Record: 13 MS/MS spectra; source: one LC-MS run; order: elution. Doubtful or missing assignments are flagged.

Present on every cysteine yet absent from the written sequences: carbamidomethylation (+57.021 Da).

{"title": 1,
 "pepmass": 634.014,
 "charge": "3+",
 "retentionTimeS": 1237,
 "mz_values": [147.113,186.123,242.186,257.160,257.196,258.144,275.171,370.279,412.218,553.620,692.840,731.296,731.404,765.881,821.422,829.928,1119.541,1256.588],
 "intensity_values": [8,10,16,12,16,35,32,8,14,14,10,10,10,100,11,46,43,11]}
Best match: IKKPEGKPDQK[GG]FDQK
Chance of being right: 90%
Close rivals: none
Formula: C84H138N24O26
Intensity explained: 90%
Explained peaks: y1 (147.113); int GK (186.123); b2 (242.186); y2-H2O (257.160); int KK (257.196); y2-NH3 (258.144); y2 (275.171); b3 (370.279); int KPEG (412.218); y13³⁺ (553.620); y12²⁺ (765.881); y13-NH3²⁺ (821.422); y13²⁺ (829.928); y8 (1119.541)

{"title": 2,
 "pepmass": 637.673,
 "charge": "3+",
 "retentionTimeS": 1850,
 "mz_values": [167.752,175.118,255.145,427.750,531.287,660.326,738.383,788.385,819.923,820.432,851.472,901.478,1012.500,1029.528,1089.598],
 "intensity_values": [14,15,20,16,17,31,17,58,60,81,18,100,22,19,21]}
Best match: GSKPGK[GG]NVQLQENEIR
Chance of being right: 85%
Close rivals: none of these - 15%
Formula: C79H135N27O28
Intensity explained: 70%
Explained peaks: y1 (175.118); b3-H2O (255.145); y4 (531.287); y5 (660.326); int PGK[GG]NVQ (738.383); y6 (788.385); y13²⁺ (819.923); y7 (901.478); y8-NH3 (1012.500); y8 (1029.528)

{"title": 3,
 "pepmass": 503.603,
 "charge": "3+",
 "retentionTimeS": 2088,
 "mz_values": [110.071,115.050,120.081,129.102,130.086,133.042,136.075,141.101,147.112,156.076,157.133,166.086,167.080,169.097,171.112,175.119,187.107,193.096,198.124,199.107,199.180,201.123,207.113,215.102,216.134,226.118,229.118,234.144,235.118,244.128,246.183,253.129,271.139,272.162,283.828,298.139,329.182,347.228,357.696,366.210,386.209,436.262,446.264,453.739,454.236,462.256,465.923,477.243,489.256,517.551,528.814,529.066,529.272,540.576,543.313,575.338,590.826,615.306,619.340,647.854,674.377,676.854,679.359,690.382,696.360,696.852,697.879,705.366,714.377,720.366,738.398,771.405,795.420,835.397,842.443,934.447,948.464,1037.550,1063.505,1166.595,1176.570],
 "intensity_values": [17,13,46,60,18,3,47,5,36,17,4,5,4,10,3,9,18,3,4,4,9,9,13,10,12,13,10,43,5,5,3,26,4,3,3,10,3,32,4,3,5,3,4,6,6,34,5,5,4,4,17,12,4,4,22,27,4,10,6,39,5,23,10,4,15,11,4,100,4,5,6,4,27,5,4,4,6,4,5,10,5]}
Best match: VDKEK[GG]GYIDLSK
Chance of being right: 98%
Close rivals: none
Formula: C66H109N17O23
Intensity explained: 59%
Explained peaks: y1-H2O (129.102); y1-NH3 (130.086); Imm-Y (136.075); y1 (147.112); a2 (187.107); int LS (201.123); b2 (215.102); y2-H2O (216.134); int ID (229.118); y2 (234.144); int DK (244.128); y3 (347.228); b5²⁺ (357.696); b6²⁺ (386.209); b4-H2O (454.236); y4 (462.256); y5 (575.338); int DKEK[GG] (615.306); y10²⁺ (647.854); b5-H2O (696.360); y11-NH3²⁺ (696.852); y11²⁺ (705.366); b5 (714.377); y6 (738.398); b6 (771.405); y7 (795.420); b7 (934.447); y8 (1037.550); y9 (1166.595)

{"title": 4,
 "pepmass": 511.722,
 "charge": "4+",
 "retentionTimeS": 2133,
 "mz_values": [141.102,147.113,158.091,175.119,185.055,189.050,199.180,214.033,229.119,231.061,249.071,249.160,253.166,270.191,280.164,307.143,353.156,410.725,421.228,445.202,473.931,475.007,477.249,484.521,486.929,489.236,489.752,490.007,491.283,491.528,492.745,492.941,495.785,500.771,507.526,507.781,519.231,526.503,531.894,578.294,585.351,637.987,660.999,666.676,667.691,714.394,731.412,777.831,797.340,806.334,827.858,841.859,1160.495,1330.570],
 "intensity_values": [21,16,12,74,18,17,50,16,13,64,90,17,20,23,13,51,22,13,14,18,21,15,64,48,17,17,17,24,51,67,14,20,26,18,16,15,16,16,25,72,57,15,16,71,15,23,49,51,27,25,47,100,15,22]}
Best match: DDK[GG]HGSYENAVHSGALDD
Chance of being right: 90%
Close rivals: none
Formula: C83H122N26O35
Intensity explained: 25%
Explained peaks: b2 (231.061); y2 (249.071); int HSGA (353.156); a3 (445.202); b13²⁺ (777.831); b14-H2O²⁺ (797.340); b14²⁺ (806.334); b15²⁺ (841.859); b11 (1330.570)

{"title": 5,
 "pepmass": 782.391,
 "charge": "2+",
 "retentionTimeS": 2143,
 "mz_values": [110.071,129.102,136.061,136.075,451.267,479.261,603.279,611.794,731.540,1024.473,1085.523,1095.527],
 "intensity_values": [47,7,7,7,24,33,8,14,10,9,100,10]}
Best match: DLLHPSPEEEK[GG]R
Chance of being right: 60%
Close rivals: none of these - 40%
Explained peaks: Imm-H (110.071); a4 (451.267); b4 (479.261); y9-NH3²⁺ (603.279); y9²⁺ (611.794); y8 (1085.523)

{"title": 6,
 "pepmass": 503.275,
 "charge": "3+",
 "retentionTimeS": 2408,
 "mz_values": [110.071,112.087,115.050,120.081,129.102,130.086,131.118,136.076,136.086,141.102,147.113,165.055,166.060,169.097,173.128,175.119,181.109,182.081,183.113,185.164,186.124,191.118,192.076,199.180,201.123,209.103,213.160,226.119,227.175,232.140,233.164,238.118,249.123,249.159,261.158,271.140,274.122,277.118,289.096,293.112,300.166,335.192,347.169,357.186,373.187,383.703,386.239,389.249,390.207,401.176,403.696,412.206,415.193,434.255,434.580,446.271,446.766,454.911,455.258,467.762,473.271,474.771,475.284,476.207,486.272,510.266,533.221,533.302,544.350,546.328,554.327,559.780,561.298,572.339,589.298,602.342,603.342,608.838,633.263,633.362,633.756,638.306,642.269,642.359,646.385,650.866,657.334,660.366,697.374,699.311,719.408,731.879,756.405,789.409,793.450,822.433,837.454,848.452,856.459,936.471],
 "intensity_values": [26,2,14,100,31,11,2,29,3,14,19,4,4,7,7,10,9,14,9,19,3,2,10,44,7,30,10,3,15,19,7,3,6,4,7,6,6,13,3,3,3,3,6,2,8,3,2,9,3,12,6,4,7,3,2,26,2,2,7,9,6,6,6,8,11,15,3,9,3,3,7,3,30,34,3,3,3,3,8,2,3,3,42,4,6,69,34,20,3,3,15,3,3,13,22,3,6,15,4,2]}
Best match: KGSISVFEVDGK[GG]K
Chance of being right: 99%
Close rivals: none
Formula: C66H110N18O22
Intensity explained: 34%
Explained peaks: Imm-F (120.081); y1-H2O (129.102); y1-NH3 (130.086); y1 (147.113); b2-NH3 (169.097); b2 (186.124); b4 (386.239); y2 (389.249); int DGK[GG] (415.193); y3 (446.271); b5-H2O (455.258); b5 (473.271); b6-H2O (554.327); y4 (561.298); b6 (572.339); y5-H2O (642.359); y5 (660.366); b7 (719.408); y6 (789.409); b8 (848.452); y7 (936.471)

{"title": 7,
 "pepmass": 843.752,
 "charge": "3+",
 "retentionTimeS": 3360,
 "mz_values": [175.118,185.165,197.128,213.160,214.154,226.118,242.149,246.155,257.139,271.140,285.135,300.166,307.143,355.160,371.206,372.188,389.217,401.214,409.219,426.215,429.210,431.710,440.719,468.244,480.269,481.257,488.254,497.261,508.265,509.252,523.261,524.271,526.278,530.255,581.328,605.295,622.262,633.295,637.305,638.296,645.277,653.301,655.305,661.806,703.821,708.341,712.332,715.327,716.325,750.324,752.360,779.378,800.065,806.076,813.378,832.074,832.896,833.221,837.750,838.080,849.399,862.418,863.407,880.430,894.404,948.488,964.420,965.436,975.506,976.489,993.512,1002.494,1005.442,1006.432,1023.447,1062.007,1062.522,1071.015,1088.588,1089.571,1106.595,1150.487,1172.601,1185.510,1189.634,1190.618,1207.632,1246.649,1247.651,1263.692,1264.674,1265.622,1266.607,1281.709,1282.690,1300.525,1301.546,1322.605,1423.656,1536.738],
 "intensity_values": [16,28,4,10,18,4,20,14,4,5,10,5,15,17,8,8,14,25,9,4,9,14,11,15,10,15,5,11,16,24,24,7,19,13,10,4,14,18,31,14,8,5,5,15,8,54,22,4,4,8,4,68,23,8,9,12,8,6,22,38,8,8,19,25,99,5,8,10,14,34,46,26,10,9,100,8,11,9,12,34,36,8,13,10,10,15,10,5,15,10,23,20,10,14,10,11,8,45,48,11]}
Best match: QLFHPEQLITGK[GG]EDAANNYAR
Chance of being right: 99%
Close rivals: none
Formula: C110H169N33O36
Intensity explained: 74%
Explained peaks: y1 (175.118); a2 (214.154); b2 (242.149); y2 (246.155); int FH-CO (257.139); int FH (285.135); int GK[GG] (300.166); int PEQ (355.160); b3-H2O (371.206); b3-NH3 (372.188); b3 (389.217); int TGK[GG] (401.214); y3 (409.219); int GK[GG]E (429.210); b7-H2O²⁺ (431.710); b7²⁺ (440.719); int PEQL (468.244); b8-H2O²⁺ (488.254); b8²⁺ (497.261); b4-H2O (508.265); b4-NH3 (509.252); y4 (523.261); b4 (526.278); int TGK[GG]E (530.255); int PEQLI (581.328); y10²⁺ (633.295); y5 (637.305); y11²⁺ (661.806); y12-NH3²⁺ (703.821); y6 (708.341); y12²⁺ (712.332); y7 (779.378); parent-H2O³⁺ (837.750); parent-NH3³⁺ (838.080); b7-H2O (862.418); b7-NH3 (863.407); b7 (880.430); y8 (894.404); b8-H2O (975.506); b8-NH3 (976.489); b8 (993.512); y17²⁺ (1002.494); y9-H2O (1005.442); y9 (1023.447); y18-H2O²⁺ (1062.007); y18²⁺ (1071.015); b9-H2O (1088.588); b9-NH3 (1089.571); b9 (1106.595); b10-H2O (1189.634); b10-NH3 (1190.618); b11-H2O (1246.649); b11 (1264.674); y11 (1322.605); y12 (1423.656); y13 (1536.738)

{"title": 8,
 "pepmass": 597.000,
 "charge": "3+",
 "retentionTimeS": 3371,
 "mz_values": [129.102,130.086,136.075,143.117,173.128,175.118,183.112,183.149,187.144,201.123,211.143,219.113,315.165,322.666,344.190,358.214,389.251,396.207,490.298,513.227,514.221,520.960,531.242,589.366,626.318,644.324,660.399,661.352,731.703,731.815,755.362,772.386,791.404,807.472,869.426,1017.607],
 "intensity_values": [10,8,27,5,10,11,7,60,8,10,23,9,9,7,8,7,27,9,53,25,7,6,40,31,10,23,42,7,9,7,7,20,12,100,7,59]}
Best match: LSESNIQPIFAVTK[GG]K
Chance of being right: 99%
Close rivals: none
Formula: C80H133N21O25
Intensity explained: 83%
Explained peaks: y1-H2O (129.102); y1-NH3 (130.086); a2 (173.128); b2-H2O (183.112); int PI-CO (183.149); b2 (201.123); int PI (211.143); int FA (219.113); int SNI (315.165); int TK[GG] (344.190); int PIF (358.214); y2 (389.251); y3 (490.298); b5-H2O (513.227); b5 (531.242); y4 (589.366); b6-H2O (626.318); b6 (644.324); y5 (660.399); b7-NH3 (755.362); b7 (772.386); y6 (807.472); y8 (1017.607)

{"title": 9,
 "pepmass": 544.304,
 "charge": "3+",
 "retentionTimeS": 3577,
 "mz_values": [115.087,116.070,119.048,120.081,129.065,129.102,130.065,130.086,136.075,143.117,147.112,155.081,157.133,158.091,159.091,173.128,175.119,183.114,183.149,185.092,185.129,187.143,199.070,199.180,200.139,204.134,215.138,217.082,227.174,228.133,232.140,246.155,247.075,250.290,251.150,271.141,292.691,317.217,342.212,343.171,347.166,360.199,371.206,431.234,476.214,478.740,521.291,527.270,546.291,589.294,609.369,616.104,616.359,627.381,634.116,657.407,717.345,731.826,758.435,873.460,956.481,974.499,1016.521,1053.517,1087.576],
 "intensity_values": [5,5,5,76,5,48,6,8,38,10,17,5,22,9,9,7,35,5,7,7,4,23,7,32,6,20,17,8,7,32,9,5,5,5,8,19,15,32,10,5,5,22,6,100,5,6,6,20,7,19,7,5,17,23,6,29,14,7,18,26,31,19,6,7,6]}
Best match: VK[GG]TLAMDTILANAR
Chance of being right: 99%
Close rivals: none
Formula: C69H123N21O22S
Intensity explained: 35%
Explained peaks: y1-NH3 (158.091); y1 (175.119); y2 (246.155); b2 (342.212); y3-NH3 (343.171); y3 (360.199); b6-NH3²⁺ (371.206); y4 (431.234); b8-H2O²⁺ (478.740); b5-H2O (609.369); b5 (627.381); y6 (657.407); b6 (758.435); b7 (873.460); b8-H2O (956.481); b8 (974.499); b9 (1087.576)

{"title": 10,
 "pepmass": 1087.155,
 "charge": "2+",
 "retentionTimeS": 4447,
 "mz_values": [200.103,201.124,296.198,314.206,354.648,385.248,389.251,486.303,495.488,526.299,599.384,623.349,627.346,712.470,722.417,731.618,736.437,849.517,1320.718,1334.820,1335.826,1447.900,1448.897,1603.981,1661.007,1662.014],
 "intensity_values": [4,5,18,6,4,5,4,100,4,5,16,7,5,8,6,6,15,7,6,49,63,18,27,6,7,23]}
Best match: VTIAQGGVLPNIQAVLLPK[GG]K
Chance of being right: 98%
Close rivals: none
Formula: C99H173N27O27
Intensity explained: 82%
Explained peaks: int AQ (200.103); b2 (201.124); b3-H2O (296.198); b3 (314.206); b4 (385.248); y2 (389.251); y3 (486.303); y4 (599.384); int PNIQAV (623.349); b7 (627.346); y5 (712.470); y11 (1334.820); y11 13C (1335.826); y12 (1447.900); y12 13C (1448.897); y14 (1603.981); y15 (1661.007)

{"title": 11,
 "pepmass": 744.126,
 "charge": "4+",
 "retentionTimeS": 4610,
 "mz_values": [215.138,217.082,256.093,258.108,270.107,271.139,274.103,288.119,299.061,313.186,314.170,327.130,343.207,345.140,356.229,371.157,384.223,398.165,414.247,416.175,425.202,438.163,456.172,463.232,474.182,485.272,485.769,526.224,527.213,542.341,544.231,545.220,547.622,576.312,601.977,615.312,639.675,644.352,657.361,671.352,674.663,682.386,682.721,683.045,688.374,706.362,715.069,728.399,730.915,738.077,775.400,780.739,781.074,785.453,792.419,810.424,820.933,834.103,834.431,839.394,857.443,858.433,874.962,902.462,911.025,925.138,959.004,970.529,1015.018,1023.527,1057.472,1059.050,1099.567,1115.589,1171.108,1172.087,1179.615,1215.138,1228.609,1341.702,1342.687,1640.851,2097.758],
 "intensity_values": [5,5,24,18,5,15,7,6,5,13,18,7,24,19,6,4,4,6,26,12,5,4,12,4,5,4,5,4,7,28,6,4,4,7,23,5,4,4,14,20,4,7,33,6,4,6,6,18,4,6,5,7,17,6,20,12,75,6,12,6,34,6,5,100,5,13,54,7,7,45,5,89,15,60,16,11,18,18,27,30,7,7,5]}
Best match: AEGSEAAQLAEIYGK[GG]LEEIEADKAPAR
Chance of being right: 99%
Close rivals: none
Formula: C127H205N35O47
Intensity explained: 84%
Explained peaks: int SE (217.082); int EGS-H2O (256.093); b3 (258.108); int SEA-H2O (270.107); int AAQ (271.139); int EGS (274.103); int SEA (288.119); int AQL (313.186); int LAE (314.170); b4-H2O (327.130); y3 (343.207); b4 (345.140); int K[GG]L (356.229); int AAQL (384.223); y4 (414.247); b5-H2O (456.172); int YGK[GG] (463.232); b5 (474.182); int K[GG]LE (485.272); y9²⁺ (485.769); b6-H2O (527.213); y5 (542.341); b6 (545.220); y14³⁺ (547.622); int IYGK[GG] (576.312); y15³⁺ (601.977); y16³⁺ (639.675); y6 (657.361); y12²⁺ (671.352); y18³⁺ (706.362); y7 (728.399); y13²⁺ (792.419); y21³⁺ (810.424); y14²⁺ (820.933); y22³⁺ (834.103); y22³⁺ 13C (834.431); b9-H2O (839.394); y8 (857.443); y15²⁺ (902.462); y25³⁺ (925.138); y16²⁺ (959.004); y9 (970.529); y17-NH3²⁺ (1015.018); y17²⁺ (1023.527); b11 (1057.472); y18²⁺ (1059.050); y10 (1099.567); y19²⁺ (1115.589); y20-NH3²⁺ (1171.108); y20²⁺ (1179.615); y21²⁺ (1215.138); y11 (1228.609); y12 (1341.702); y14 (1640.851)

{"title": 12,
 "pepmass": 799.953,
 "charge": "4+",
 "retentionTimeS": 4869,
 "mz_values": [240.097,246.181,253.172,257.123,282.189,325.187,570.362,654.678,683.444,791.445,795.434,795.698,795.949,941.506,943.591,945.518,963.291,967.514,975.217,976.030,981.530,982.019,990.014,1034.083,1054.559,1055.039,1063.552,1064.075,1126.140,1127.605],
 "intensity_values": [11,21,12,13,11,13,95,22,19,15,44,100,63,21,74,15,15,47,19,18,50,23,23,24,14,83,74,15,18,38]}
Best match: QQEGESRLNLVQRNVNIFKFIIPNIVK
Chance of being right: 90%
Close rivals: none
Formula: C144H238N42O40
Intensity explained: 64%
Explained peaks: b2-NH3 (240.097); y2 (246.181); b2 (257.123); int IPN (325.187); y5 (570.362); y6 (683.444); parent-NH3⁴⁺ (795.698); parent-NH3⁴⁺ 13C (795.949); y8 (943.591); b17²⁺ (990.014); b18-H2O²⁺ (1054.559); b18-NH3²⁺ (1055.039); b18²⁺ (1063.552); b19²⁺ (1127.605)

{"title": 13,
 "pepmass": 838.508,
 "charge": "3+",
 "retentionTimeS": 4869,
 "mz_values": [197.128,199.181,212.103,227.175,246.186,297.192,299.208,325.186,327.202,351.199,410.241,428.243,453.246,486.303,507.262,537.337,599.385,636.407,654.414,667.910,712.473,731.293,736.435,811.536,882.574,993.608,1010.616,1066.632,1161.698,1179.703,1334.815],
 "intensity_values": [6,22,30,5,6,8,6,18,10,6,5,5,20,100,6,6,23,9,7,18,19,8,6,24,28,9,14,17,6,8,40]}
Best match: LLGGVTIAQGGVLPNIQAVLLPK[GG]K
Chance of being right: 90%
Close rivals: none
Formula: C115H201N31O31
Intensity explained: 86%
Explained peaks: a2 (199.181); int PN (212.103); b2 (227.175); int LPN (325.186); int LGGV (327.202); int PNIQ (453.246); y3 (486.303); y4 (599.385); b7-H2O (636.407); b7 (654.414); y11²⁺ (667.910); y5 (712.473); y6 (811.536); y7 (882.574); y8-NH3 (993.608); y8 (1010.616); b12 (1066.632); b13-H2O (1161.698); b13 (1179.703); y11 (1334.815)

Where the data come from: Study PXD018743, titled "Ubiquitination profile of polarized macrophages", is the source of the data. Sample species: Mus musculus. Proteins were proteolysed with trypsin. Measured on Q Exactive (HCD).